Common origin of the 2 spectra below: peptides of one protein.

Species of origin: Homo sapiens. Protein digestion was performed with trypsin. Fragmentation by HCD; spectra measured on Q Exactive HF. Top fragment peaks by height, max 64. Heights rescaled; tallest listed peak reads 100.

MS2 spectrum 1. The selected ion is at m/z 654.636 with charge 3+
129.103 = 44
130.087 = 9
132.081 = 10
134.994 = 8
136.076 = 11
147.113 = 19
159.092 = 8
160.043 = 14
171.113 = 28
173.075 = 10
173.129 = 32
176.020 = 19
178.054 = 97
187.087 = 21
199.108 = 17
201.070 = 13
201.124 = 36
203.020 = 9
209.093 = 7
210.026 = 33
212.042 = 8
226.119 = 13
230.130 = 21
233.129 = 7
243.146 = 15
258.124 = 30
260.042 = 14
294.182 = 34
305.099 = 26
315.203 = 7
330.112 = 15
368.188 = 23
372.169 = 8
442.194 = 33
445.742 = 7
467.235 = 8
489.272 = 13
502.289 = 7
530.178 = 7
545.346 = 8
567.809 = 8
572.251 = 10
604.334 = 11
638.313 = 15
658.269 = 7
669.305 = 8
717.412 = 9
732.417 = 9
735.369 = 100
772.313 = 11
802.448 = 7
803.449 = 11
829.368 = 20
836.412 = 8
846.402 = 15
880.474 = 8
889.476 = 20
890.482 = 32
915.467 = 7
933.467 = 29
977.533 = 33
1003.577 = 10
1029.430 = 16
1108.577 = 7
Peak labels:
147.113: y1 +K
294.182: y2 +F
638.313: y6
735.369: y7 +P
368.188: y7^2
836.412: y8 +T
933.467: y9 +P
467.235: y9^2
258.124: b2 +AW
372.169: b3 +N
829.368: b7
1029.430: b9 +PC
129.103: y1-H2O
130.087: y1-NH3
915.467: y9-H2O
230.130: a2
330.112: int PCE
442.194: int PGTAD
530.178: int PCEPC
159.092: W immonium
Assignment: AWNKPCEPCPTPGTADFK, confident, 99%

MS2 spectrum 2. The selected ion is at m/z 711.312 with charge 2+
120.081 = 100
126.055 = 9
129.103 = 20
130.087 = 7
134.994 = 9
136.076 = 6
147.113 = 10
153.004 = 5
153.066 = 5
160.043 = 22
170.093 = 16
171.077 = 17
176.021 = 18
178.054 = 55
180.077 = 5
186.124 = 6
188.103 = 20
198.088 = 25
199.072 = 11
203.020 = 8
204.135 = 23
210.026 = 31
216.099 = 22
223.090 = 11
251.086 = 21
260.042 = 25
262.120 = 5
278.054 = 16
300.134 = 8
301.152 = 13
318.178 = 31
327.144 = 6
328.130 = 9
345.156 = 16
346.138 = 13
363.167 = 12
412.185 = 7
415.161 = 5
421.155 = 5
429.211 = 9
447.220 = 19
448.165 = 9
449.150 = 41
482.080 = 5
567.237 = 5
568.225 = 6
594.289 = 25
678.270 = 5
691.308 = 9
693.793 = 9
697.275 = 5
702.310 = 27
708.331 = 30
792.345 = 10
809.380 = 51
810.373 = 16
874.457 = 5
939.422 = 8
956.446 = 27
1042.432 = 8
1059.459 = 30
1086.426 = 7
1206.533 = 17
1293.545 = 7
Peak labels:
147.113: y1 +K
204.135: y2 +G
318.178: y3 +N
447.220: y4 +E
594.289: y5 +F
708.331: y6 +N
809.380: y7 +T
956.446: y8 +F
1059.459: y9 +C
1206.533: y10 +F
216.099: b2 +QS
363.167: b3 +F
129.103: y1-H2O
130.087: y1-NH3
186.124: y2-H2O
301.152: y3-NH3
429.211: y4-H2O
691.308: y6-NH3
939.422: y8-NH3
1042.432: y9-NH3
198.088: b2-H2O
199.072: b2-NH3
345.156: b3-H2O
346.138: b3-NH3
448.165: b4-H2O
449.150: b4-NH3
188.103: a2
702.310: parent-H2O^2
223.090: int FC-CO
251.086: int FC
262.120: int NF
120.081: F immonium
Assignment: QSFCFTNFENGK, confident, 99%

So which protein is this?
Fibrillin-2 (FBN2, P35556).